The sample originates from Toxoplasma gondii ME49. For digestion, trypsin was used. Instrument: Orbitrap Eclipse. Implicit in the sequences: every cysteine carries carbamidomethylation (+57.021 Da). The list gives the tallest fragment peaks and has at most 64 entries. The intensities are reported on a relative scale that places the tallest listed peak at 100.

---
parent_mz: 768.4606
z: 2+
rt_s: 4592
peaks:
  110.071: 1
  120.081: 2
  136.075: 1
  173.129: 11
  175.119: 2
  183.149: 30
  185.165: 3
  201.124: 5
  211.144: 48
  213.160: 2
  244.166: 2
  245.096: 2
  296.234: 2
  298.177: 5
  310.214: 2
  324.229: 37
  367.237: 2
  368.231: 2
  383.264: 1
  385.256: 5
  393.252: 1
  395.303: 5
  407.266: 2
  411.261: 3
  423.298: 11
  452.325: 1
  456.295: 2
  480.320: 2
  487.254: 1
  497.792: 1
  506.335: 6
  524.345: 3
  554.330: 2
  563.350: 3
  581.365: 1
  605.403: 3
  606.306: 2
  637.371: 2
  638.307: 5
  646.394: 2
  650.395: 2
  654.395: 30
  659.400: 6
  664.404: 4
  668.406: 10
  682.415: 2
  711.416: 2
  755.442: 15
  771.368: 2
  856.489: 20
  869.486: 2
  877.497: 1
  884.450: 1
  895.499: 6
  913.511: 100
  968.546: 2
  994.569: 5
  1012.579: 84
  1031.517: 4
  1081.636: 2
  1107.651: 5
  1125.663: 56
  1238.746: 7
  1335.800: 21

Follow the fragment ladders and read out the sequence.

The precursor at m/z 768.4606, charge 2+, has a neutral mass of 1534.907 Da.

y ions in order from the C-terminus, measured from water plus a proton (19.018):
y1 175.119: +156.101 = R
y3 385.256: +210.137 = maybe L/I + P; order not shown
y4 456.295: +71.039 = A
y6 654.395: +198.100 = maybe P + T; order not shown
y7 755.442: +101.047 = T
y8 856.489: +101.047 = T
y9 913.511: +57.022 = G
y10 1012.579: +99.068 = V
y11 1125.663: +113.084 = L/I
y12 1238.746: +113.083 = L/I
y13 1335.800: +97.054 = P
Remainder from the last y ion to MH+: 200.11 = maybe L/I + S, or T + V; order not shown

Start at 1.007 (a proton) and follow the b series from the N-terminus:
b2 201.124: +200.117 = maybe L/I + S, or T + V; order not shown
b3 298.177: +97.053 = P
b4 411.261: +113.084 = L/I
b5 524.345: +113.084 = L/I

What the steps support is (200.117 Da)PLLVGTT(198.100 Da)A(210.137 Da)R; they leave the rest open. Mass does not tell L from I, so L stands for either.

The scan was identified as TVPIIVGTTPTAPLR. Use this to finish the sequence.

- TV: calculated 200.116, observed 200.117
- PT: calculated 198.100, observed 198.100
- PL: calculated 210.137, observed 210.137
The whole peptide comes to 1534.908 Da, against 1534.907 measured.

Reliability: 99%
Fragment assignments: a2+ 173.129, y1+ 175.119, PI-CO internal 183.149, IV-CO internal 185.165, b2+ 201.124, PI internal 211.144, IV internal 213.160, b3+ 298.177, VPI internal 310.214, PII internal 324.229, y3-NH3+ 368.231, a4+ 383.264, y3+ 385.256, b4-H2O+ 393.252, b4+ 411.261, VPII internal 423.298, y4+ 456.295, PIIVG internal 480.320, y10-H2O++ 497.792, b5-H2O+ 506.335, b5+ 524.345, y11-H2O++ 554.330, PIIVGT internal 581.365, b6-H2O+ 605.403, y6-NH3+ 637.371, y6+ 654.395, y13-H2O++ 659.400, y13++ 668.406, y7+ 755.442, y8+ 856.489, y9-H2O+ 895.499, y9+ 913.511, y10-H2O+ 994.569, y10+ 1012.579, y11-H2O+ 1107.651, y11+ 1125.663, y12+ 1238.746, y13+ 1335.800